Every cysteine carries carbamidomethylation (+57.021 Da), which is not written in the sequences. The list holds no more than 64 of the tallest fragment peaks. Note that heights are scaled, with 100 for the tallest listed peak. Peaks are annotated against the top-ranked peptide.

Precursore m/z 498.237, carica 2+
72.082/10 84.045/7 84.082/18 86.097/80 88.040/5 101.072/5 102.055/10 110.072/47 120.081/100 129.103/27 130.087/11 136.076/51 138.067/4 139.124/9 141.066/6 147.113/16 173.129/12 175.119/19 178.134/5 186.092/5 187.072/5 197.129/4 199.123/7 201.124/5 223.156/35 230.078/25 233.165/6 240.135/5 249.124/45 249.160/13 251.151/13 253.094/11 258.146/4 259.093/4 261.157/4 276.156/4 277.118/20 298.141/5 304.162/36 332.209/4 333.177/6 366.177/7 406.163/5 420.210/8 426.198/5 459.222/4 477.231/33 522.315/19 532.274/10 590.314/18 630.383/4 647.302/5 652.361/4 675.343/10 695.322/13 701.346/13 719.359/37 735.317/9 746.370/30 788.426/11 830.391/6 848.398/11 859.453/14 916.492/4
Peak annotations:
147.113	y1
261.157	b2
477.231	b4
735.317	b6
129.103	y1-H2O
130.087	y1-NH3
459.222	b4-H2O
233.165	a2
84.045	imm(E-H2O)
84.082	imm(K-NH3)
86.097	imm(L/I)
88.040	imm(D)
102.055	imm(E)
120.081	imm(F)
Potential peptides:
1. IFDTEENK: 65%
2. FTLDEDQK: 5%
Different peptides fit this precursor.
Observed mass: 994.459 Da
Looks chimeric with: HIVDIDER, charge 2, m/z 498.76; its peaks: y1 175.119, b2 251.151, y2 304.162, y4 532.274, y5 647.302, y6 746.370, y7 859.453

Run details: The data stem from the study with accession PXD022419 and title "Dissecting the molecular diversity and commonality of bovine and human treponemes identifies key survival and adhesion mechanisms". Conditions of this sample: organism: Treponema phagedenis; material: cell pellet. Protein cleavage by trypsin. The mass spectrometer was Q Exactive.